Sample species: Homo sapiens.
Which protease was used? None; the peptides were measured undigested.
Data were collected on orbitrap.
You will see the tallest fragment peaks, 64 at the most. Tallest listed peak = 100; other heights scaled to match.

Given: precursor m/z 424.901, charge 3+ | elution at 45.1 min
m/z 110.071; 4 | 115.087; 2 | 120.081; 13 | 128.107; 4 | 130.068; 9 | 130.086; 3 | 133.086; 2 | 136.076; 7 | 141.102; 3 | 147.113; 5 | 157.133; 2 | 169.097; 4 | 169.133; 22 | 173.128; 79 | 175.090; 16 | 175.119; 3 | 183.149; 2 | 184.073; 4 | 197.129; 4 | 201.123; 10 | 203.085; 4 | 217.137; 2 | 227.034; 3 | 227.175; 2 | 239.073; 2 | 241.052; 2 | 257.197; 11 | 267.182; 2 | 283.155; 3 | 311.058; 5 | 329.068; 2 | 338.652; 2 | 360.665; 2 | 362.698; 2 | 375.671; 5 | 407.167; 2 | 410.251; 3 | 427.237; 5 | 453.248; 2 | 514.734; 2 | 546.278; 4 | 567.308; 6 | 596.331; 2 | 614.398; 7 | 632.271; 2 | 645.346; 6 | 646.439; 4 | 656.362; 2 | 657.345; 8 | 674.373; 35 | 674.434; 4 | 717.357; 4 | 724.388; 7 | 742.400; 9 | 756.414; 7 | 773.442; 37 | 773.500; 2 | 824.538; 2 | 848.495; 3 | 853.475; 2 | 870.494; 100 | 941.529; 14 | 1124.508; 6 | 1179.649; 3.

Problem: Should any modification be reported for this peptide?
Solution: No, nothing to report.

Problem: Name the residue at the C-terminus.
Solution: Lysine (K)

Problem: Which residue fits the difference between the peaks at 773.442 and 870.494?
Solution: The step is 97.052; proline (P) has residue mass 97.053 and matches it.

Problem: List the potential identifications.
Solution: SLMAPVGRWQK
Confidence: 0.99

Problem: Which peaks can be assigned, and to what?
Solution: {"y1+": 147.113, "y5+": 674.373, "y6+": 773.442, "y7+": 870.494, "y8+": 941.529, "b2+": 201.123, "y1-NH3+": 130.086, "y5-NH3+": 657.345, "y6-NH3+": 756.414, "y7-NH3+": 853.475, "y7-NH3++": 427.237, "a2+": 173.128, "internal AP-CO": 141.102, "internal AP": 169.097, "internal PV-CO": 169.133, "internal MA-CO": 175.090, "internal PV": 197.129, "internal MA": 203.085, "internal PVGR": 410.251, "internal PVGRW": 596.331, "internal PVGRWQ": 724.388}

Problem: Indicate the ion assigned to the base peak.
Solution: m/z 870.494 corresponds to y7+, i.e. the last 7 residues (PVGRWQK), charge 1+.

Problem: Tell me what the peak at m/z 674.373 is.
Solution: That peak, m/z 674.373, is y5+: the last 5 residues (GRWQK), charge 1+.

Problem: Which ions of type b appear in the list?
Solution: b2.